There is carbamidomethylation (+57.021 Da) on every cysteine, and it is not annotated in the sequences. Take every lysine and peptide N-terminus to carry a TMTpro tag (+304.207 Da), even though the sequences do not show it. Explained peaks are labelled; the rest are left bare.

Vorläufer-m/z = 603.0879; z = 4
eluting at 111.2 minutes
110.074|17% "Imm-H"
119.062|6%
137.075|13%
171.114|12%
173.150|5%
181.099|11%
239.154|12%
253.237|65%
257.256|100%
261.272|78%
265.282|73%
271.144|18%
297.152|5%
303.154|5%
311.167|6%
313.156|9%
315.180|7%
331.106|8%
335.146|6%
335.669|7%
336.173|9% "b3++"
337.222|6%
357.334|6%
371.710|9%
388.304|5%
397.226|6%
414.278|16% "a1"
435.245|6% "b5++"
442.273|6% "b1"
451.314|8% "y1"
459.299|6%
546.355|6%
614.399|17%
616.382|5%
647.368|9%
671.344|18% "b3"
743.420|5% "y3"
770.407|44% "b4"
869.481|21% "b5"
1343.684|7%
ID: HNDVVPTMAQGVIEYK
Confidence: likely
Other contenders: HNDVVPTMAQGVLEYK (long shot)

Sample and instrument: Source species: Cricetulus griseus. The sample: run type: fraction series; strain: CHO-K1 GS; material: cells; extract: tryptic peptides, high pH reversed-phase fraction; fraction: fraction 3. The protease here was trypsin. Instrument of acquisition: timsTOF Pro.